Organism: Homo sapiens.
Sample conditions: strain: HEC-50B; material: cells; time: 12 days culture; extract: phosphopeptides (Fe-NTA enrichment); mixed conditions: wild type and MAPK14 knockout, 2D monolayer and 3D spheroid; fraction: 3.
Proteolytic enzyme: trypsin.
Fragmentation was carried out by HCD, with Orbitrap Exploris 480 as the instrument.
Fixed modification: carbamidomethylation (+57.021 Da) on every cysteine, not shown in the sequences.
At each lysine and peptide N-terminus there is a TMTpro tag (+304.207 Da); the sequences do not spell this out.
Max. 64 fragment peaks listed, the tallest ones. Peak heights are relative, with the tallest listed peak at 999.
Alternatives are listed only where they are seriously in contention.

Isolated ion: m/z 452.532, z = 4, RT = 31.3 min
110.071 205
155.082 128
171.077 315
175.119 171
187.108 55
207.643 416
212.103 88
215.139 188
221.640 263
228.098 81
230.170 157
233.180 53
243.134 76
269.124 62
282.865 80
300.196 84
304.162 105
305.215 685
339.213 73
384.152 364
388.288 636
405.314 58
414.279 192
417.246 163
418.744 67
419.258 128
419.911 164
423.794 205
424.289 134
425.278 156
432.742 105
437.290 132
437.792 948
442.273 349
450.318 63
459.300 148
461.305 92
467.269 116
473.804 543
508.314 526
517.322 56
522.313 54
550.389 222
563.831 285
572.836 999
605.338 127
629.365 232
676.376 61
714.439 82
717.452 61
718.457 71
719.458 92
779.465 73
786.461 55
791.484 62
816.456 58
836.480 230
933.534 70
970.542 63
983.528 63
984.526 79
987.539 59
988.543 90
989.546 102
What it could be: {"HKPGGGDVK": 0.99}
Mods: only the fixed ones
Chemical formula: C62[13C]21H138N16[15N]6O21
Protein's organism: Homo sapiens
Residues whose order the peaks leave open: G5-D7, V8-K9
Assigned peaks:
110.071 205 immonium H
155.082 128 unknown
171.077 315 unknown
175.119 171 unknown
187.108 55 unknown
207.643 416 unknown
212.103 88 internal PGG
215.139 188 unknown
221.640 263 b1++
228.098 81 unknown
230.170 157 unknown
233.180 53 unknown
243.134 76 unknown
269.124 62 internal PGGG
282.865 80 unknown
300.196 84 unknown
304.162 105 unknown
305.215 685 whole tag
339.213 73 unknown
384.152 364 internal PGGGD
388.288 636 unknown
405.314 58 unknown
414.279 192 a1
417.246 163 unknown
418.744 67 y6++
419.258 128 unknown
419.911 164 b7+++
423.794 205 unknown
424.289 134 unknown
425.278 156 unknown
432.742 105 unknown
437.290 132 unknown
437.792 948 b2++
442.273 349 b1
450.318 63 unknown
459.300 148 unknown
461.305 92 unknown
467.269 116 y7++
473.804 543 unknown
508.314 526 unknown
517.322 56 unknown
522.313 54 unknown
550.389 222 y2
563.831 285 unknown
572.836 999 unknown
605.338 127 unknown
629.365 232 b7++
676.376 61 unknown
714.439 82 unknown
717.452 61 unknown
718.457 71 unknown
719.458 92 unknown
779.465 73 y5
786.461 55 unknown
791.484 62 unknown
816.456 58 unknown
836.480 230 y6
933.534 70 y7
970.542 63 unknown
983.528 63 unknown
984.526 79 unknown
987.539 59 unknown
988.543 90 unknown
989.546 102 unknown